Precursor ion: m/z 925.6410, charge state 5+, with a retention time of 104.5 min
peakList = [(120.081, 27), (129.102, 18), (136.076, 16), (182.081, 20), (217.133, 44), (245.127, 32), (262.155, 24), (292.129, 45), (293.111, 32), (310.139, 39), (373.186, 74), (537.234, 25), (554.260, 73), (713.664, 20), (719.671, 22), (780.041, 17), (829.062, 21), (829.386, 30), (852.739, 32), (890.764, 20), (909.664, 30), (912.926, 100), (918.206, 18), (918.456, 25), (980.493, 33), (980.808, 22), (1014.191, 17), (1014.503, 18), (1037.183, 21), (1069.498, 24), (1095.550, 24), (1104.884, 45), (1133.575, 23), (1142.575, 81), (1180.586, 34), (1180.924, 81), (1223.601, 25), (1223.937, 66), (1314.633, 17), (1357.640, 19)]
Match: KKGYFEDRRPSANC[Carbamidomethyl]DPFSVTEALIRTC[Carbamidomethyl]LLNETGDEPFQY
Estimated confidence: highly likely, 90%
Next best: none
Modifications: carbamidomethylation on C14 and carbamidomethylation on C27; Formula: C202H307N55O66S2; Theoretical neutral mass: 4623.1799 Da; Share of listed intensity explained: 73%; Backbone bonds with an ion: 12 of 38; Measured neutral mass: 4623.169 Da
Peak labels: y1+ = 182.08, y2+ = 310.14, y4+ = 554.26, b2++ = 129.10, b15++ = 912.93, b21+++ = 829.06, b22+++ = 852.74, b28+++ = 1104.88, b29+++ = 1142.58, b30+++ = 1180.59, b31+++ = 1223.60, b34+++ = 1314.63, b35+++ = 1357.64, y2-H2O+ = 292.13, y2-NH3+ = 293.11, y4-NH3+ = 537.23, b18-H2O++ = 1069.50, int. PF-CO = 217.13, int. PF = 245.13, int. PFQ = 373.19, immonium F = 120.08, immonium Y = 136.08, b30+++ M+1 = 1180.92, b31+++ M+1 = 1223.94

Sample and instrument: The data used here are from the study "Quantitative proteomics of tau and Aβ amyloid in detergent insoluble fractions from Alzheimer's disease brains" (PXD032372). The sample is from Homo sapiens. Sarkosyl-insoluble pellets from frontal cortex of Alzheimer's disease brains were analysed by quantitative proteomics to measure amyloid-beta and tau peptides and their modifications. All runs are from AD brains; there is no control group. Proteolysis: Lys-N. Fragmentation by HCD; spectra measured on Orbitrap Eclipse.